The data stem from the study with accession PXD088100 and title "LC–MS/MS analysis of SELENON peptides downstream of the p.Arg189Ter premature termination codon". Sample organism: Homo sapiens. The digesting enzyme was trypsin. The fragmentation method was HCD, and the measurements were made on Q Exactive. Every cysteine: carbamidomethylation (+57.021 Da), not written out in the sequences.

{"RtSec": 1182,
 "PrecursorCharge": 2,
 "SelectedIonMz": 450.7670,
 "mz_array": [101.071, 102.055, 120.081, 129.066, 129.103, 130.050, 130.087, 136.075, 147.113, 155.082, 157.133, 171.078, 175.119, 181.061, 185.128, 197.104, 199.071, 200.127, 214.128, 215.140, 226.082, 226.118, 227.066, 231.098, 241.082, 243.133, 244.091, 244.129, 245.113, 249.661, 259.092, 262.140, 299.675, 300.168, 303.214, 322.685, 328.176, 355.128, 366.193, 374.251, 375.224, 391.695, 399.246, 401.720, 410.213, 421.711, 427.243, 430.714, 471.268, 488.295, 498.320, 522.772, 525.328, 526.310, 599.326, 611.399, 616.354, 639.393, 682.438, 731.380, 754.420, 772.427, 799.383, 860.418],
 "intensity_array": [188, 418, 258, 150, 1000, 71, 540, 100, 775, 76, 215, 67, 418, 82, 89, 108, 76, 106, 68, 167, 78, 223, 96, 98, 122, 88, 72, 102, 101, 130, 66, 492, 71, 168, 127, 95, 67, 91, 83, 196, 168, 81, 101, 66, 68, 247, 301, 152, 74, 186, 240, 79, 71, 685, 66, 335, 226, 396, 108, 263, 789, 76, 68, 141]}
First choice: KPREKDK
Confidence in the match: 0.70
Runners-up: none
Neutral mass: 899.519 Da
Assignments: 102.055 immonium E, 129.103 y1-H2O+, 130.087 y1-NH3+, 147.113 y1+, 244.129 y2-H2O+, 245.113 y2-NH3+, 262.140 y2+, 611.399 a5+, 639.393 b5+, 754.420 b6+, 772.427 y6+